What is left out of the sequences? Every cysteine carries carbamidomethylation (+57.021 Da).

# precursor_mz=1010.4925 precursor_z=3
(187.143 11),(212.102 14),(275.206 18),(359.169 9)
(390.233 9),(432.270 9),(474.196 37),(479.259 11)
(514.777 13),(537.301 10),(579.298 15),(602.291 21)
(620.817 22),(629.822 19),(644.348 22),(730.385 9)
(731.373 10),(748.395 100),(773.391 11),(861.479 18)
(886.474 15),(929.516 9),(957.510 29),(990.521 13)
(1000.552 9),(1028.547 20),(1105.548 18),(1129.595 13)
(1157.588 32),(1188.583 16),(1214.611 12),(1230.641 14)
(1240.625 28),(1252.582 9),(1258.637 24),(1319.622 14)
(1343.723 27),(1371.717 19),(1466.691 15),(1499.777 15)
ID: FKRPDELAAETIQFMM[+15.9949]DELPNFDKK
Probability correct: 0.85
Competing matches: FKRPDELAAETIQFM[+15.9949]MDELPNFDKK 0.10
The peaks do not settle the modification site.
Chemical formula: C135H209N33O42S2; Theoretical neutral mass: 3028.4674 Da; Precursor error: -3.9 ppm; Share of listed intensity explained: 97%; Bonds covered: 18 of 24; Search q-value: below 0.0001; Protein's organism: Flavobacterium johnsoniae; Measured neutral mass: 3028.456 Da
Explained peaks (best match): 275.206 -> y2, 390.233 -> y3, 537.301 -> y4, 748.395 -> y6, 861.479 -> y7, 990.521 -> y8, 1105.548 -> y9, 1252.582 -> y10, 432.270 -> b3, 644.348 -> b5, 773.391 -> b6, 886.474 -> b7, 957.510 -> b8, 479.259 -> b8++, 1028.547 -> b9, 514.777 -> b9++, 1157.588 -> b10, 579.298 -> b10++, 1258.637 -> b11, 629.822 -> b11++, 1371.717 -> b12, 1499.777 -> b13, 730.385 -> y6-H2O, 731.373 -> y6-NH3, 1188.583 -> y10-CH4SO, 1319.622 -> y11-CH4SO, 1466.691 -> y12-CH4SO, 1240.625 -> b11-H2O, 620.817 -> b11-H2O++, 929.516 -> a8, 1000.552 -> a9, 1129.595 -> a10, 1230.641 -> a11, 1343.723 -> a12, 212.102 -> int PN, 359.169 -> int PNF, 474.196 -> int PNFD, 602.291 -> int PNFDK

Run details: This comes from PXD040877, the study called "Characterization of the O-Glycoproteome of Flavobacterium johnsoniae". The origin of the sample is Flavobacterium johnsoniae UW101. Experimental condition: strain: UW101; material: soluble fraction; extract: SDS-PAGE gel bands, trypsin digest. Proteolysis: trypsin. The instrument in this experiment was Orbitrap Fusion Lumos.